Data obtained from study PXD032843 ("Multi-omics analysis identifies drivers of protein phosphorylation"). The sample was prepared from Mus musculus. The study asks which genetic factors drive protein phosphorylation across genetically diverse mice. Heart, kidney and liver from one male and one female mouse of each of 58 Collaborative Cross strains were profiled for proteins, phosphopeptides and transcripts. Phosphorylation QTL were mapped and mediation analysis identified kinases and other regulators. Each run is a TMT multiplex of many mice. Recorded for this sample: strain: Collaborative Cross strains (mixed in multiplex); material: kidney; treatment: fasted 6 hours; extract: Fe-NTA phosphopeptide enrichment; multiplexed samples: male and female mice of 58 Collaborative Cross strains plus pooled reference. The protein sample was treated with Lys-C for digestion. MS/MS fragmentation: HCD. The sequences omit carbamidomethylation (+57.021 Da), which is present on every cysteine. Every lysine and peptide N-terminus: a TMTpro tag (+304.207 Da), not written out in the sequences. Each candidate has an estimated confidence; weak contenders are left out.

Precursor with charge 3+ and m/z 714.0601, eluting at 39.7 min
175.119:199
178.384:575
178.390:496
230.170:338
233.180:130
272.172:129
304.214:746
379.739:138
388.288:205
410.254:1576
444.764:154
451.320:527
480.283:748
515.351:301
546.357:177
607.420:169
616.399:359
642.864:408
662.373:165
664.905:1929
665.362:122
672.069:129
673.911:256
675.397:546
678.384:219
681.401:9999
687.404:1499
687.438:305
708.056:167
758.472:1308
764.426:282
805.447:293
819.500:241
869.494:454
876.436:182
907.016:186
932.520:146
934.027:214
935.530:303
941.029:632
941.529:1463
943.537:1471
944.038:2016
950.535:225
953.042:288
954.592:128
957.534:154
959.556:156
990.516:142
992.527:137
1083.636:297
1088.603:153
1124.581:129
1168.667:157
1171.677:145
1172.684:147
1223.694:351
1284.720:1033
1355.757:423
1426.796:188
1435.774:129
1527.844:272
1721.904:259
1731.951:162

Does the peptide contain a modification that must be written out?
Yes, it is modified: phosphorylation on S10.

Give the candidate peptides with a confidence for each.
  PLTAAPVEAS(ph)PDRK [0.99]

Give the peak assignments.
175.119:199 [?]
178.384:575 [?]
178.390:496 [?]
230.170:338 [?]
233.180:130 [?]
272.172:129 [?]
304.214:746 [y2^2+]
379.739:138 [?]
388.288:205 [?]
410.254:1576 [y4^2+]
444.764:154 [y5-98^2+]
451.320:527 [y1]
480.283:748 [y6-98^2+]
515.351:301 [b2]
546.357:177 [?]
607.420:169 [y2]
616.399:359 [b3]
642.864:408 [y9-98^2+]
662.373:165 [?]
664.905:1929 [?]
665.362:122 [?]
672.069:129 [?]
673.911:256 [?]
675.397:546 [?]
678.384:219 [y10-98^2+]
681.401:9999 [parent-98^3+]
687.404:1499 [?]
687.438:305 [b4]
708.056:167 [parent-18^3+]
758.472:1308 [b5]
764.426:282 [y12-98^2+]
805.447:293 [?]
819.500:241 [y4]
869.494:454 [?]
876.436:182 [?]
907.016:186 [?]
932.520:146 [?]
934.027:214 [?]
935.530:303 [?]
941.029:632 [?]
941.529:1463 [?]
943.537:1471 [?]
944.038:2016 [?]
950.535:225 [?]
953.042:288 [?]
954.592:128 [b7]
957.534:154 [?]
959.556:156 [y6-98]
990.516:142 [?]
992.527:137 [?]
1083.636:297 [b8]
1088.603:153 [y7-98]
1124.581:129 [?]
1168.667:157 [?]
1171.677:145 [?]
1172.684:147 [?]
1223.694:351 [b10-98]
1284.720:1033 [y9-98]
1355.757:423 [y10-98]
1426.796:188 [y11-98]
1435.774:129 [b12-98]
1527.844:272 [y12-98]
1721.904:259 [?]
1731.951:162 [?]

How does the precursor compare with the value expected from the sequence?
Theoretical m/z = 714.0601, thus error = -0.1 ppm.

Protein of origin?
Rab11 family-interacting protein 5 (Rab11fip5, Q8R361), residues 521 to 534.

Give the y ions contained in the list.
y1, y2 and y4.